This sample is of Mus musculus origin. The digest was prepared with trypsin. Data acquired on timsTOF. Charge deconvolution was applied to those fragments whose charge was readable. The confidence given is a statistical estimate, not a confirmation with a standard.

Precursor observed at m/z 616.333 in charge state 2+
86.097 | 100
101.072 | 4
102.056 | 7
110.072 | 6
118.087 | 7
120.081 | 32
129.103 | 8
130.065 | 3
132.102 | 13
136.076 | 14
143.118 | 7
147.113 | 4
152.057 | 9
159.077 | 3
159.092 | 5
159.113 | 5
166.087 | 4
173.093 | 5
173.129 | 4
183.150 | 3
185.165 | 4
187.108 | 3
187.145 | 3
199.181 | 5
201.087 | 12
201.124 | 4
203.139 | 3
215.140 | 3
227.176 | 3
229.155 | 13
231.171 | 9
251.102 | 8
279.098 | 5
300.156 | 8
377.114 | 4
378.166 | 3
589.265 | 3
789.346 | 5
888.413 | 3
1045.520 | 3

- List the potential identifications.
  AEVITC[Carbamidomethyl]DVLLV [confident]

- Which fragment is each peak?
  118.087 → y(1)
231.171 → y(2)
201.087 → b(2)
300.156 → b(3)
789.346 → b(7)
888.413 → b(8)
173.093 → a(2)
187.145 → internal IT-CO
199.181 → internal LL-CO
215.140 → internal IT
227.176 → internal LL
377.114 → internal TC[Carbamidomethyl]D
86.097 → immonium L/I
102.056 → immonium E

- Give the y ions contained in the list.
  y1 and y2.